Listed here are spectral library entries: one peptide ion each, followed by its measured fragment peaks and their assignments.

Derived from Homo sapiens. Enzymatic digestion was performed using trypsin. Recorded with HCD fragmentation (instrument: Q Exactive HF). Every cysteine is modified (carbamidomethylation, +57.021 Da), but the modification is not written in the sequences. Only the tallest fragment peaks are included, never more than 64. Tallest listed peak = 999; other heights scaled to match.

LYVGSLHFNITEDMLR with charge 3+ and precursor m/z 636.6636
136.076	930	imm(Y)
175.119	116	y(1)
207.114	23	?
226.118	27	internal VGS-H2O
235.145	62	internal YV-CO
240.134	24	?
244.129	65	internal VGS
249.160	999	a(2)
251.150	39	internal LH
257.140	30	internal HF-CO
263.139	30	internal YV
271.176	21	y(2)-NH3
277.156	381	b(2)
285.135	63	internal HF
288.202	19	y(2)
303.425	19	?
338.182	21	internal SLH
367.209	74	?
395.205	102	internal GSLH
419.243	183	y(3)
448.267	21	?
466.279	98	?
494.274	114	?
512.264	18	internal LHFN
514.275	25	?
534.272	116	y(4)
542.275	59	?
613.340	35	?
623.321	18	?
629.324	20	?
629.799	25	y(10)-NH3^2
638.311	318	y(10)^2
641.341	61	?
656.312	34	?
657.330	43	?
663.312	90	y(5)
694.849	41	y(11)^2
738.370	59	y(12)^2
755.384	53	?
758.374	51	y(13)-NH3^2
758.863	34	?
764.362	309	y(6)
766.880	266	y(13)^2
769.395	30	?
798.896	25	?
807.417	45	y(14)-H2O^2
807.906	76	y(14)-NH3^2
816.415	517	y(14)^2
868.475	48	?
877.448	136	y(7)
879.458	20	?
889.441	26	y(15)-NH3^2
897.947	151	y(15)^2
974.466	34	y(8)-NH3
991.489	448	y(8)
993.482	66	?
1031.521	34	b(9)
1121.537	27	y(9)-NH3
1138.558	641	y(9)
1213.589	31	?
1275.620	200	y(10)
1388.702	26	y(11)
1532.743	20	y(13)
1533.741	26	y(13)+i
Confidence in the match: confident, 99%

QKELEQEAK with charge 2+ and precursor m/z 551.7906
84.045	41	imm(E-H2O)
84.081	181	imm(K-NH3)
86.097	58	imm(L/I)
101.071	53	a(1)
102.055	42	imm(E)
110.072	999	?
112.087	37	?
129.102	405	y(1)-H2O
130.085	59	y(1)-NH3
136.075	53	?
147.113	206	y(1)
158.092	73	?
167.092	71	?
175.119	443	?
195.088	449	?
205.457	38	?
205.476	43	?
218.150	134	y(2)
234.121	47	?
239.150	106	b(2)-H2O
240.134	145	b(2)-NH3
249.159	94	?
257.159	51	b(2)
258.146	115	?
264.109	38	?
273.118	48	?
275.170	48	?
276.156	88	?
277.154	72	?
282.118	64	?
347.190	37	y(3)
351.164	48	?
369.175	70	b(3)-NH3
436.233	45	?
437.211	69	?
439.215	37	?
446.231	75	?
447.234	78	?
475.245	52	y(4)
487.266	73	?
499.273	62	?
534.233	219	?
542.258	331	?
542.784	348	p-H2O^2
543.282	388	p-NH3^2
543.777	158	?
604.290	80	y(5)
633.294	44	?
717.381	129	y(6)
719.318	55	?
720.332	107	?
721.337	120	?
819.384	68	?
820.411	100	?
846.418	192	y(7)
847.409	77	?
867.410	41	b(7)-H2O
889.412	70	?
906.440	101	?
907.440	282	?
908.419	70	?
946.431	41	?
963.456	188	?
964.461	633	?
Confidence in the match: confident, 99%

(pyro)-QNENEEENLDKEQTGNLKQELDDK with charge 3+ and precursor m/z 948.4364
226.082	373	b(2)
244.091	281	internal NE
262.140	999	y(2)
288.204	304	?
338.099	170	b(3)-NH3
355.125	310	b(3)
373.135	144	internal ENE
377.168	279	y(3)
424.145	141	?
434.132	155	?
446.235	192	?
452.143	175	b(4)-NH3
469.169	326	b(4)
490.252	255	y(4)
581.180	154	b(5)-NH3
593.304	270	?
598.209	741	b(5)
619.291	200	y(5)
630.825	149	y(11)^2
710.219	145	b(6)-NH3
722.348	167	?
727.249	151	b(6)
729.344	172	y(6)-H2O
730.333	169	y(6)-NH3
745.394	192	?
747.353	326	y(6)
759.374	202	y(13)^2
823.428	410	y(14)^2
830.388	144	y(21)^3
875.446	361	y(7)
880.934	386	y(15)^2
930.494	317	?
931.493	540	?
936.758	188	?
937.460	317	?
937.943	221	?
939.457	150	?
939.941	163	?
942.436	198	p-H2O^3
942.762	803	p-NH3^3
985.991	183	y(17)-NH3^2
988.527	156	y(8)
994.503	527	y(17)^2
1050.010	164	y(18)-H2O^2
1050.511	395	y(18)-NH3^2
1059.022	497	y(18)^2
1083.426	294	b(9)
1106.042	143	?
1114.541	282	y(19)-H2O^2
1115.035	428	y(19)-NH3^2
1123.547	614	y(19)^2
1159.599	357	y(10)
1170.545	152	?
1177.525	159	b(20)^2
1179.055	144	y(20)-H2O^2
1179.557	238	y(20)-NH3^2
1188.068	239	y(20)^2
1245.597	216	?
1260.643	379	y(11)
1283.071	175	b(22)-NH3^2
1291.580	299	b(22)^2
1349.103	157	b(23)^2
1455.592	212	b(12)
1499.740	143	y(13)-H2O
Confidence in the match: confident, 99%